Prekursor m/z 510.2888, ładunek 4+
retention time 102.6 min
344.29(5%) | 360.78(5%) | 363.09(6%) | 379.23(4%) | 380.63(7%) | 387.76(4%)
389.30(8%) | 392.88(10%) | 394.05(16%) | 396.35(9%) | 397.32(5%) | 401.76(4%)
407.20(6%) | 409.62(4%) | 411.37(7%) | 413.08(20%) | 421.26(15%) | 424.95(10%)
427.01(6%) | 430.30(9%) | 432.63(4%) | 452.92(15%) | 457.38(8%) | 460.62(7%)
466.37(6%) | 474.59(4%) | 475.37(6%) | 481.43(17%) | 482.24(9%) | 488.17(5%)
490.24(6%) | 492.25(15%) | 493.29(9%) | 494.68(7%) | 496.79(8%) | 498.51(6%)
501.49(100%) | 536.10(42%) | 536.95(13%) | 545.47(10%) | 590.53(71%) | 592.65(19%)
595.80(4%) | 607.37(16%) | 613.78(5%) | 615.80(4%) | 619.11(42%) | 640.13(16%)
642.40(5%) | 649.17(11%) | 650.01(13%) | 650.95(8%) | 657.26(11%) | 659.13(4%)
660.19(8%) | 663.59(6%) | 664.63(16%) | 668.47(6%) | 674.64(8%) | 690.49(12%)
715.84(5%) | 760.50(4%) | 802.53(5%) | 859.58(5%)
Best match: [+57.0215]-QKDTETVFQLALPHLIK
Match confidence: 35%
Alternatives: QK[+57.0215]DTETVFQLALPHLIK, probability 20%; QKD[+57.0215]TETVFQLALPHLIK, probability 10%; QKDTE[+57.0215]TVFQLALPHLIK, probability 5%
Same sequence; the site is what is uncertain.
Peak labels, taking the likeliest candidate: 590.53 = y10++, 607.37 = y5+, 640.13 = y11++, 394.05 = y10+++, 492.25 = y4-H2O+, 452.92 = y8++, 690.49 = y12++, 396.35 = y7++, 430.30 = b7++, 760.50 = b6+

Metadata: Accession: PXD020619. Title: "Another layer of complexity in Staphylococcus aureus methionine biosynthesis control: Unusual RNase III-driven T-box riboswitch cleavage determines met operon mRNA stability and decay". Taxon: Staphylococcus aureus subsp. aureus str. Newman. Conditions of this sample: strain: Newman; material: cells; medium: chemically defined medium without methionine; treatment: methionine addition after methionine deprivation; dose: 10 mM methionine; time: 240 min after methionine addition; method: Orbitrap Elite, label-free. Digested with trypsin. Spectra were acquired by CID fragmentation. Low-resolution MS/MS; allow 0.5 m/z on fragment masses.